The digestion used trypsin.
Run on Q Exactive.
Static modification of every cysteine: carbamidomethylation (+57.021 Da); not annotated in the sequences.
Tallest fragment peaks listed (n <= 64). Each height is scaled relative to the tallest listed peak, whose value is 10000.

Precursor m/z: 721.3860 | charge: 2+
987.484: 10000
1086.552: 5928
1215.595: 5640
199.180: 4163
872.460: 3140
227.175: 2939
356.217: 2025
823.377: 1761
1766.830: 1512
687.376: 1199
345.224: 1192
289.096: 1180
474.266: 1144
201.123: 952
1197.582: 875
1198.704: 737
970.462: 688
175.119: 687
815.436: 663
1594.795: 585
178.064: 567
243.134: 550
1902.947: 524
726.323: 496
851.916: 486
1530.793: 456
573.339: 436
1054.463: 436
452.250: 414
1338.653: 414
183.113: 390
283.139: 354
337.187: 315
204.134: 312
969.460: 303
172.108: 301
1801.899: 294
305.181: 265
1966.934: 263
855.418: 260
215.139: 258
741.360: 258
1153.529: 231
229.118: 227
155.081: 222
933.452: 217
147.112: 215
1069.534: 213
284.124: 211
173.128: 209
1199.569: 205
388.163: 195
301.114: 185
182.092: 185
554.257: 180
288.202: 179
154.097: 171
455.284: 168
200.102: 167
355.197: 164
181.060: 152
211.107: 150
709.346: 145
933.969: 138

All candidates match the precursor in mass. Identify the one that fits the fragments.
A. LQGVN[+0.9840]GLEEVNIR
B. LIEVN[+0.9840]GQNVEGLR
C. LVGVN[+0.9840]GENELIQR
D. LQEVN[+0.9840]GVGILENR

Answer B: LIEVN[+0.9840]GQNVEGLR.

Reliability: 0.99
Ion assignments: 175.119 y1; 199.180 a2; 201.123 int EV-CO; 211.107 int EV-H2O; 215.139 int IE-CO; 227.175 b2; 229.118 int EV; 243.134 int IE; 288.202 y2; 301.114 int N[+0.9840]GQ; 345.224 y3; 356.217 b3; 455.284 b4; 474.266 y4; 573.339 y5; 687.376 y6; 815.436 y7; 872.460 y8; 970.462 y9-NH3; 987.484 y9; 1069.534 y10-NH3; 1086.552 y10; 1197.582 y11-H2O; 1215.595 y11